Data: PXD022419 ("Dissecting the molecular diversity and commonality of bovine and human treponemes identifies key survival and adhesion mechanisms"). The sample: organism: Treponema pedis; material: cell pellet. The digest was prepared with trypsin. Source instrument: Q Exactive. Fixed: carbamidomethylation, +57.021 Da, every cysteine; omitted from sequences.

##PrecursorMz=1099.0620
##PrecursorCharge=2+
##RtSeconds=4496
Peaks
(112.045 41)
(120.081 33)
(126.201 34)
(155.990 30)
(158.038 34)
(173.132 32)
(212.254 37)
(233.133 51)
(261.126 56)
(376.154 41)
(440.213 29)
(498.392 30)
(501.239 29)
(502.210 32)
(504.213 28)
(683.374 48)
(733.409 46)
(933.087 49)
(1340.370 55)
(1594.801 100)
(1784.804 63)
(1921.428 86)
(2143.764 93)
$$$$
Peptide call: M(ox)LDAGVPISIGTDDILFFEK
Chance of being right: 0.60
What each peak is:
683.37	y5
261.13	b2
376.15	b3
504.21	b5
440.21	b5-CH4SO
233.13	a2
120.08	imm F